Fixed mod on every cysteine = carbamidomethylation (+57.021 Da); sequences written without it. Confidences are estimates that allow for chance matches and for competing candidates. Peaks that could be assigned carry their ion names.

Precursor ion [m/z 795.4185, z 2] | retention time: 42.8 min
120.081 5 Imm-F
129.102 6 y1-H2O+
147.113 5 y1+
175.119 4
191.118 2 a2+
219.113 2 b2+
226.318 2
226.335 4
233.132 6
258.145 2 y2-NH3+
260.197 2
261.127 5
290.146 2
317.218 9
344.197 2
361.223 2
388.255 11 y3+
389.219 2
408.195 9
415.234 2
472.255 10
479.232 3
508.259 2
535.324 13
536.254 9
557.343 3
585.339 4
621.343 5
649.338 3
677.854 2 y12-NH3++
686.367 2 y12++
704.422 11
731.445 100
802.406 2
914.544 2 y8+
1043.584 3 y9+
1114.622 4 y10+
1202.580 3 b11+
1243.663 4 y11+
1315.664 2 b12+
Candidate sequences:
#1 FAQEAEAARVELQK: 99%
Elemental formula: C69H112N20O23
Precursor error: +1.0 ppm
Explained intensity: 21%
Bonds covered: 8 of 13
Measured neutral mass: 1588.822 Da

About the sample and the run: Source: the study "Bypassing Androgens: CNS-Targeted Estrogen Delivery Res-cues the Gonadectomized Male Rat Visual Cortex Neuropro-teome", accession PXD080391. Origin (species): Rattus norvegicus. The study asks how androgen deprivation by orchiectomy changes the visual cortex proteome of male Brown Norway rats. It also tests whether brain-targeted estradiol delivery from DHED prodrug eye drops reverses these changes. The discovery comparison is intact (naive) versus orchiectomized rats, n=5 each; a second set compares orchiectomized rats given DHED or vehicle eye drops for 21 days. Experimental condition: strain: Brown Norway; material: visual cortex. Enzymatic digestion was performed using trypsin. Data acquired on Orbitrap Exploris 480.